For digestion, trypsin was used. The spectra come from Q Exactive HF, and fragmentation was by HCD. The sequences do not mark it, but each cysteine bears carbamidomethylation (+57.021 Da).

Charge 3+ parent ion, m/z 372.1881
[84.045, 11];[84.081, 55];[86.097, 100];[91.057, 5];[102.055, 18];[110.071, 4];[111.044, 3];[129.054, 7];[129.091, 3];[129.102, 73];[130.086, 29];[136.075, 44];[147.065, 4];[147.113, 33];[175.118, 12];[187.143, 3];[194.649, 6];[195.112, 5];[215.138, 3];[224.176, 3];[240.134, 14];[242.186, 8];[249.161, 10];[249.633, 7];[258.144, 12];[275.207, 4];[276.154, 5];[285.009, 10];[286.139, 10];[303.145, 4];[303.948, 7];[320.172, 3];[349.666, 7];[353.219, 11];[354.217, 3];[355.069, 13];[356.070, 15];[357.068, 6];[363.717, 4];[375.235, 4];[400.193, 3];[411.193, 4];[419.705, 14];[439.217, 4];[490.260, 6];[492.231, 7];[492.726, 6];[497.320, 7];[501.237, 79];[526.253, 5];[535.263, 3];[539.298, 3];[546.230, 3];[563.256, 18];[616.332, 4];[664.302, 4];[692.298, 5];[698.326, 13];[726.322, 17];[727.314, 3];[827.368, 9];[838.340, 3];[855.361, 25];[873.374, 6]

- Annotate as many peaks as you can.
  y1+ +K (147.113), y2+ +E (276.154), y3+ +Y (439.217), y6++ +REN (419.705), y7++ +Y (501.237), y1-H2O+ (129.102), y1-NH3+ (130.086), y2-H2O+ (258.144), y7-H2O++ (492.231), y7-NH3++ (492.726), a2+ (249.161), internal YR (320.172), internal REN (400.193), internal YREN (563.256), Imm-E-H2O (84.045), Imm-K-NH3 (84.081), Imm-L/I (86.097), Imm-E (102.055), Imm-Y (136.075)

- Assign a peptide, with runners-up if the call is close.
  LYRENYEK
How sure: 98%
Could also be: none found

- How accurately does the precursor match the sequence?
  The m/z should be 372.1891 in theory, so the error is -2.7 ppm.

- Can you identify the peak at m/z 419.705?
  The peak at m/z 419.705 is assigned to y6++, which represents the last 6 residues (RENYEK), charge 2+.

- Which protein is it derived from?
  Nebulin (Neb, A0A571BF58), residues 629 to 636.

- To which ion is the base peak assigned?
  The identity of the m/z 86.097 peak is Imm-L/I: the immonium ion of leucine or isoleucine.